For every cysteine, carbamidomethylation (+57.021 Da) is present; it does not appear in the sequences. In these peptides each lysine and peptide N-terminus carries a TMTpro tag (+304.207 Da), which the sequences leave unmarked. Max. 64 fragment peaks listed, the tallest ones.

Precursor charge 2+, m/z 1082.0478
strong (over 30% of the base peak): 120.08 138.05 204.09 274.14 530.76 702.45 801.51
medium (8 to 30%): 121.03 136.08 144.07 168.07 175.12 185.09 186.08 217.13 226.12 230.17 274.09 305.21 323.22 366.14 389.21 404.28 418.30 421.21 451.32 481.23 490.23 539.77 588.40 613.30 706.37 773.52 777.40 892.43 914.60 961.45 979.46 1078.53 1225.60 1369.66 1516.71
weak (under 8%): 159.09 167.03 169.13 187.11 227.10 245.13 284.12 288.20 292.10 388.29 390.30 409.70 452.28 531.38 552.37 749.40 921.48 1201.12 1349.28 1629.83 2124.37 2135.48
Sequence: QGSEADSVFSGFLIFPSA
Chance of being right: 0.99
Runners-up: none
Molecular formula: C93[13C]7H148N20[15N]2O31
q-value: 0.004
From protein: Complement C1q subcomponent subunit A (C1QA, P02745)
Residues: 228-245
Stretches of unproven order: Q1-E4, S10-G11, P16-A18
Annotated peaks:
mz,ion
120.08,Imm-F
274.14,y3
305.21,intact tag
421.21,y4
706.37,b4
777.40,b5
892.43,b6
961.45,b7-H2O
979.46,b7
1078.53,b8
1225.60,b9
1369.66,b11
1516.71,b12

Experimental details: Sample origin: Homo sapiens. The protease used was trypsin. Data were collected with HCD fragmentation on Orbitrap Exploris 480.